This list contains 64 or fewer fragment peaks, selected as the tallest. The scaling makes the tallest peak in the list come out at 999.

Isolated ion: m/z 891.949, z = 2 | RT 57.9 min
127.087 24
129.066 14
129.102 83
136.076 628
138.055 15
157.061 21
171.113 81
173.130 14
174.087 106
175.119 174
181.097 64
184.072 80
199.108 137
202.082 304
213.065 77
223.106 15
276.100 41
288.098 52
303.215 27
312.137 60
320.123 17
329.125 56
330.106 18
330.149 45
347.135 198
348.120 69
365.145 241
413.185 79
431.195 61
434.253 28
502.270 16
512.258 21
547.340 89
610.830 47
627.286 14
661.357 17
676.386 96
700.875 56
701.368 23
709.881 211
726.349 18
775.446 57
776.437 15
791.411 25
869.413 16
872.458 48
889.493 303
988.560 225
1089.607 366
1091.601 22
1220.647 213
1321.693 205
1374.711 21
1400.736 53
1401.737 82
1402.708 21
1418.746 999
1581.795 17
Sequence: NSYPTMTVNVELMKR (99%)
PTMs: none
Share of listed intensity explained: 89%
Bonds covered: 13 of 14
Protein's organism: Dreissena polymorpha
Peak annotations: 136.076 is imm(Y), 171.113 is internal PT-CO, 174.087 is a_2, 175.119 is y_1, 181.097 is internal PT-H2O, 184.072 is b_2-H2O, 199.108 is internal PT, 202.082 is b_2, 303.215 is y_2, 312.137 is internal PTM-H2O, 330.149 is internal PTM, 347.135 is b_3-H2O, 348.120 is b_3-NH3, 365.145 is b_3, 431.195 is internal PTMT, 434.253 is y_3, 502.270 is internal ELMK, 547.340 is y_4, 610.830 is y_10++, 661.357 is y_11++, 676.386 is y_5, 700.875 is y_12-H2O++, 701.368 is y_12-NH3++, 709.881 is y_12++, 775.446 is y_6, 791.411 is y_13++, 872.458 is y_7-NH3, 889.493 is y_7, 988.560 is y_8, 1089.607 is y_9, 1220.647 is y_10, 1321.693 is y_11, 1400.736 is y_12-H2O, 1401.737 is y_12-NH3, 1418.746 is y_12, 1581.795 is y_13

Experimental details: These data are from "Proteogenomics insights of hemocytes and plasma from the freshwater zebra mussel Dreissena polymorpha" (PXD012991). Biological source: Dreissena polymorpha. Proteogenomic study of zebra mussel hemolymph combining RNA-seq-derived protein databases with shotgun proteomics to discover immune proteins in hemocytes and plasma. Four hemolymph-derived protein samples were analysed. Digestion: trypsin. What were the spectra measured on? Q Exactive.